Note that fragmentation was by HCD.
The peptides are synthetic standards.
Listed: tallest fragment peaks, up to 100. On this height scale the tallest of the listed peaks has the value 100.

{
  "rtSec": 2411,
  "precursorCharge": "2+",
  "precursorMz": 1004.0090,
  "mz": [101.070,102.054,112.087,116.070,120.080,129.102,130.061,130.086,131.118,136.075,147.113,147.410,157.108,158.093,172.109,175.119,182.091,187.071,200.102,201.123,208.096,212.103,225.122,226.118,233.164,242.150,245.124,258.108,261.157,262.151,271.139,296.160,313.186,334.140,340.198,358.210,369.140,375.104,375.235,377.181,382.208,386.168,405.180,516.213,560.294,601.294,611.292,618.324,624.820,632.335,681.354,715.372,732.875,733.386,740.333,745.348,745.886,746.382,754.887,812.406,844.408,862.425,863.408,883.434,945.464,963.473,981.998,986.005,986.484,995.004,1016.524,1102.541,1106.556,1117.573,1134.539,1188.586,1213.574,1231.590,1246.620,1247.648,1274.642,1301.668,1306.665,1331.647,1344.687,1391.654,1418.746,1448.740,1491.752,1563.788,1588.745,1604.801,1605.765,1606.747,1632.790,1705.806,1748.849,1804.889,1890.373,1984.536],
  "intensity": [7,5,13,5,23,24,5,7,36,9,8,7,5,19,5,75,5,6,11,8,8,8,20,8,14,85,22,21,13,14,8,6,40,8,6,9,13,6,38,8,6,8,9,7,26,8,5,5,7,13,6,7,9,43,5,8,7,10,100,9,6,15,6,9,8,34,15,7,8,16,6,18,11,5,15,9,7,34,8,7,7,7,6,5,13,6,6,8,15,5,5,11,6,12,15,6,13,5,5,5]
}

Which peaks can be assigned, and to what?
m/z 175.119: y1 +R
m/z 262.151: y2 +S
m/z 375.235: y3 +L
m/z 632.335: y6 +AGE
m/z 733.386: y7 +T
m/z 862.425: y8 +E
m/z 963.473: y9 +T
m/z 560.294: y10²⁺ +R
m/z 624.820: y11²⁺ +E
m/z 681.354: y12²⁺ +I
m/z 754.887: y13²⁺ +F
m/z 812.406: y14²⁺ +D
m/z 883.434: y16²⁺ +AA
m/z 242.150: b2 +LQ
m/z 313.186: b3 +A
m/z 1274.642: b11
m/z 1632.790: b15
m/z 157.108: y1-H2O
m/z 158.093: y1-NH3
m/z 245.124: y2-NH3
m/z 358.210: y3-NH3
m/z 715.372: y7-H2O
m/z 844.408: y8-H2O
m/z 945.464: y9-H2O
m/z 1102.541: y10-NH3
m/z 1231.590: y11-NH3
m/z 1344.687: y12-NH3
m/z 1491.752: y13-NH3
m/z 745.886: y13-H2O²⁺
m/z 746.382: y13-NH3²⁺
m/z 1605.765: y14-H2O
m/z 1748.849: y16-NH3
m/z 225.122: b2-NH3
m/z 296.160: b3-NH3
m/z 1604.801: a15
m/z 995.004: prec-H2O²⁺
m/z 172.109: internal QA-CO
m/z 187.071: internal AD
m/z 200.102: internal QA
m/z 201.123: internal LS
m/z 233.164: internal FI-CO
m/z 258.108: internal AAD
m/z 261.157: internal FI
m/z 271.139: internal QAA
m/z 334.140: internal ADF
m/z 386.168: internal QAAD
m/z 405.180: internal AADF
m/z 101.070: Imm-Q
m/z 102.054: Imm-E
m/z 112.087: Imm-R-NH3
m/z 120.080: Imm-F

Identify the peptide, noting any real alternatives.
#1 LQAADFIERTETAGELSR (near certain)

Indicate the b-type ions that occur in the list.
b2, b3, b11 and b15.

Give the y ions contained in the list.
y1, y2, y3, y6, y7, y8, y9, y10, y11, y12, y13, y14 and y16.

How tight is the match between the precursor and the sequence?
A theoretical m/z of 1004.0107 puts the error at -1.7 ppm.

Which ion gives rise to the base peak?
mz=754.887; ion=y13²⁺; description=the last 13 residues (FIERTETAGELSR), charge 2+